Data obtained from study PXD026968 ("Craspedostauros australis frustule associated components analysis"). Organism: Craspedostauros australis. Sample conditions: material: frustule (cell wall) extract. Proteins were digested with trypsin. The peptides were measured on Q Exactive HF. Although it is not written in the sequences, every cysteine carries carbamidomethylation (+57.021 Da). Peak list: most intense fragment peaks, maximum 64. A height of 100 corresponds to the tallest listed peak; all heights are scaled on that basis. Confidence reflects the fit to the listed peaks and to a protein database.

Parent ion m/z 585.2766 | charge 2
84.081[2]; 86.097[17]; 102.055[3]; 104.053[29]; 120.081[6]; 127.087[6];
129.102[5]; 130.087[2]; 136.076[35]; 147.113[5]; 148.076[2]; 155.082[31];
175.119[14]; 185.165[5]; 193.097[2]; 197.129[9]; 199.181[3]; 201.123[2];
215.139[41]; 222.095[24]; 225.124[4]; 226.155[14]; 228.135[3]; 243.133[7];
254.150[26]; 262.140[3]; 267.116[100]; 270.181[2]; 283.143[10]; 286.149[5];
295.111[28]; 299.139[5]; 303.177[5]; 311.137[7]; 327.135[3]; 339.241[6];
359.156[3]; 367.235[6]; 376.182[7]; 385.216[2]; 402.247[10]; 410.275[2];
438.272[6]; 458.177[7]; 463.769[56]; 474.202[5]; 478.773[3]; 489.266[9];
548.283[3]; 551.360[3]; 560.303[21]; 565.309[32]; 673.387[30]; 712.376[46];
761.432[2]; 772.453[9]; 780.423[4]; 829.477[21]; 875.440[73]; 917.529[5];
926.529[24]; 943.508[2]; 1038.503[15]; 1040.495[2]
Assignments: y1 +R (175.12), y2 +Q (303.18), y3 +V (402.25), y4 +Y (565.31), y5 +F (712.38), y6 +Y (875.44), y7 +Y (1038.50), b2 +MY (295.11), b3 +Y (458.18), y2-NH3 (286.15), y3-NH3 (385.22), y4-NH3 (548.28), a2 (267.12), internal-VQ (228.14), internal-YF-CO (283.14), internal-YY-CO (299.14), internal-YF (311.14), internal-YY (327.14), internal-YYF (474.20), imm. M (104.05), imm. F (120.08), imm. Y (136.08)
Suggested sequence: MYYFYVQR
Chance of being right: 0.99
Modified residues: none | Elemental formula: C57H76N12O13S | Theoretical neutral mass: 1168.5376 Da | Error: +0.9 ppm | Intensity explained: 50%